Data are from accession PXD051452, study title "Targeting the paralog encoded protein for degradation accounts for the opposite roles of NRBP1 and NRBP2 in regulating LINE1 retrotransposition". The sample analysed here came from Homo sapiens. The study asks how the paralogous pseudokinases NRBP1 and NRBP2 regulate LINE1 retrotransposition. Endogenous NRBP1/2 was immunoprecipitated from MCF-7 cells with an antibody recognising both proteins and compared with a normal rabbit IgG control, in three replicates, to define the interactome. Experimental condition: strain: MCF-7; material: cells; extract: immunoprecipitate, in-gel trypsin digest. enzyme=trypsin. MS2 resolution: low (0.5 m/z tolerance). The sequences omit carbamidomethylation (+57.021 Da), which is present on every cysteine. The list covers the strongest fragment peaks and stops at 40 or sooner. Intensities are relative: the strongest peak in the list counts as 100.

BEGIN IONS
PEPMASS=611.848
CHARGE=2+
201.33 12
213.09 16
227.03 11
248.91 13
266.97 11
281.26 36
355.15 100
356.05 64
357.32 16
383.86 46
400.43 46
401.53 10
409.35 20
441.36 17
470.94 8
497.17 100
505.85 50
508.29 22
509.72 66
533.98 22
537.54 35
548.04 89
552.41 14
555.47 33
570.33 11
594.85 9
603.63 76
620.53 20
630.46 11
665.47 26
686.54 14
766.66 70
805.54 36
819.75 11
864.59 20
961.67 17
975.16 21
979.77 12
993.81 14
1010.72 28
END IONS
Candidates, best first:
1. LVEDTKHRPK [near certain]
Mods: none
Monoisotopic mass: 1221.6830 Da
Bond coverage: 8 of 9
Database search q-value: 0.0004
Protein: Large ribosomal subunit protein bL9m (MRPL9, Q9BYD2)
Protein positions: 82-91
Order not shown by the fragments: P9-K10
Fragment ions: 400.43 (y3), 537.54 (y4), 665.47 (y5), 766.66 (y6), 383.86 (y6^2), 441.36 (y7^2), 1010.72 (y8), 505.85 (y8^2), 555.47 (y9^2), 686.54 (b6), 979.77 (b8), 864.59 (y7-NH3), 805.54 (b7-H2O), 961.67 (b8-H2O), 401.53 (y3 iso1)